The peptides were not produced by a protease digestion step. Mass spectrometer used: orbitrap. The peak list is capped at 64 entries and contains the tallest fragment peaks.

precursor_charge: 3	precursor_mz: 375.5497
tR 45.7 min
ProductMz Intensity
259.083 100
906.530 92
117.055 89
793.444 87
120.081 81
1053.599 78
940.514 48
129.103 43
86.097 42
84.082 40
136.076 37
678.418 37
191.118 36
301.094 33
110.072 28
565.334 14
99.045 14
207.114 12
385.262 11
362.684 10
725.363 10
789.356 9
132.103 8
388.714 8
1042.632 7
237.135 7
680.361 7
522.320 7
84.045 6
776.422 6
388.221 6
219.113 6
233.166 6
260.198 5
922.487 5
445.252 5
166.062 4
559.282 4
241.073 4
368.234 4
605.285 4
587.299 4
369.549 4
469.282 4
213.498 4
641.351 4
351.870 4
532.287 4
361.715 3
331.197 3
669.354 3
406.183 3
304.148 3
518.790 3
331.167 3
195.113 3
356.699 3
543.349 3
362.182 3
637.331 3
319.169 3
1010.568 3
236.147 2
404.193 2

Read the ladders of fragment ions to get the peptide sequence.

Precursor: m/z 375.5497; charge: 3+; neutral mass: 1123.627 Da.

y ions read from the C-terminal end; the starting point is water plus a proton (19.018):
y1 132.103: +113.085 = L/I
y ion 522.320: +390.217 = a gap, not read here
y ion 678.418: +156.098 = R
y ion 793.444: +115.026 = D
y ion 906.530: +113.086 = L/I
y ion 1053.599: +147.069 = F
Going from the last y ion to the whole peptide (MH+): 71.04 = A

Result: AFLDR[gap 390.217]L, incomplete where a mass is shown. Read L as L or I.

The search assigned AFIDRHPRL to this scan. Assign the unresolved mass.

HPR weighs 390.213, for the gap of 390.217.
Its calculated mass is 1123.625 Da, and the precursor gives 1123.627.

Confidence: confident
Fragment ions: [(132.103, "y1"), (522.320, "y4"), (678.418, "y5"), (793.444, "y6"), (906.530, "y7"), (1053.599, "y8"), (351.870, "y8+++"), (219.113, "b2"), (368.234, "y3-NH3"), (331.197, "y5-NH3++"), (776.422, "y6-NH3"), (388.221, "y6-H2O++"), (388.714, "y6-NH3++"), (445.252, "y7-NH3++"), (518.790, "y8-NH3++"), (362.182, "b6-NH3++"), (191.118, "a2"), (369.549, "p-H2O+++"), (532.287, "int FIDR"), (86.097, "Imm-L/I"), (110.072, "Imm-H"), (120.081, "Imm-F")]